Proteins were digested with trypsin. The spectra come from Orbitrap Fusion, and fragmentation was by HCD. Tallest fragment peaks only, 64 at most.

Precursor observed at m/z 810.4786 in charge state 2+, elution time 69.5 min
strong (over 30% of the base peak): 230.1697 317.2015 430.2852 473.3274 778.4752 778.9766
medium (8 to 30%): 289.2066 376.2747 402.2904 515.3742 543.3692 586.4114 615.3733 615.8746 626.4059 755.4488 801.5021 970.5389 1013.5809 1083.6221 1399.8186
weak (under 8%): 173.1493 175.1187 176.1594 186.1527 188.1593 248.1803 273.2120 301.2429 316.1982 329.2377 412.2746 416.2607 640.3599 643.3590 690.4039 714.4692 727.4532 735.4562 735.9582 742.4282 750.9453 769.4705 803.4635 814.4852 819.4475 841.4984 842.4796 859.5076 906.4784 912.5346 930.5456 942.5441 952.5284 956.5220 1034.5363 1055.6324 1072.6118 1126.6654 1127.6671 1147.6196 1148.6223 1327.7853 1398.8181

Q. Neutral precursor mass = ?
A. By the relation M = (m/z − 1.00728) × 2, M is 1618.943 Da.

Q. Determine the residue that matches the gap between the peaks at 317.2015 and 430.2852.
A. The spacing comes out at 113.0837. That corresponds to leucine or isoleucine (L/I), residue mass 113.0841.

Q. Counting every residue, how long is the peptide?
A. 10 residues.

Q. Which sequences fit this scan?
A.
#1 [+229.1629]-SIIM[+15.9949]ESQLPK[+229.1629] | near certain, 99%

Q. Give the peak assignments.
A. 376.2747 = y1; 473.3274 = y2; 586.4114 = y3; 714.4692 = y4; 801.5021 = y5; 930.5456 = y6; 317.2015 = b1; 430.2852 = b2; 543.3692 = b3; 690.4039 = b4; 819.4475 = b5; 906.4784 = b6; 1034.5363 = b7; 1147.6196 = b8; 912.5346 = y6-H2O; 1013.5809 = y7-CH4SO; 1126.6654 = y8-CH4SO; 412.2746 = b2-H2O; 626.4059 = b4-CH4SO; 755.4488 = b5-CH4SO; 842.4796 = b6-CH4SO; 970.5389 = b7-CH4SO; 1083.6221 = b8-CH4SO; 289.2066 = a1; 402.2904 = a2; 515.3742 = a3; 778.4752 = prec-CH4SO^2; 230.1697 = whole tag; 778.9766 = prec-CH4SO^2 isotope; 1127.6671 = y8-CH4SO isotope; 1148.6223 = b8 isotope

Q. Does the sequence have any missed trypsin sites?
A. The peptide contains none.

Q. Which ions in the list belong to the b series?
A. b1, b2, b3, b4, b5, b6, b7 and b8.